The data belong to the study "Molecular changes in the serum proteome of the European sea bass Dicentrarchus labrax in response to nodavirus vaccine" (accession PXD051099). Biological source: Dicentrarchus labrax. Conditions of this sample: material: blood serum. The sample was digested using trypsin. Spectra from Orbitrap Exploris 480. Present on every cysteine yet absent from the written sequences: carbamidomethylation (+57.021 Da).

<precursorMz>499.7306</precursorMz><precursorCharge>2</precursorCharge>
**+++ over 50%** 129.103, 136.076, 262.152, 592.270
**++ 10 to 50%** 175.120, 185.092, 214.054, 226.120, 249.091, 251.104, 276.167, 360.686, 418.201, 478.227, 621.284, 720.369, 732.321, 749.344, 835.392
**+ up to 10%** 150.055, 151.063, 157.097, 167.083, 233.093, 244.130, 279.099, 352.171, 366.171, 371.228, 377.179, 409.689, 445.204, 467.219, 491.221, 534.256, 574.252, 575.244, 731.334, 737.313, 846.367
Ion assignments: 175.120 = y1 +R, 262.152 = y2 +S, 377.179 = y3 +D, 478.227 = y4 +T, 592.270 = y5 +N, 720.369 = y6 +K, 360.686 = y6++, 835.392 = y7 +D, 418.201 = y7++, 279.099 = b2 +YD, 737.313 = b6, 575.244 = y5-NH3, 352.171 = y6-NH3++, 409.689 = y7-NH3++, 251.104 = a2, 491.221 = p-NH3++, 244.130 = int. DK, 136.076 = imm. Y
Candidates, best first:
1) YDKNTDSR, probability 99%
Precursor mass error: +0.2 ppm
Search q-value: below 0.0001
Protein: Vitellogenin domain-containing protein (apobb.1, A0A8C4GX89)
Location: 1930-1937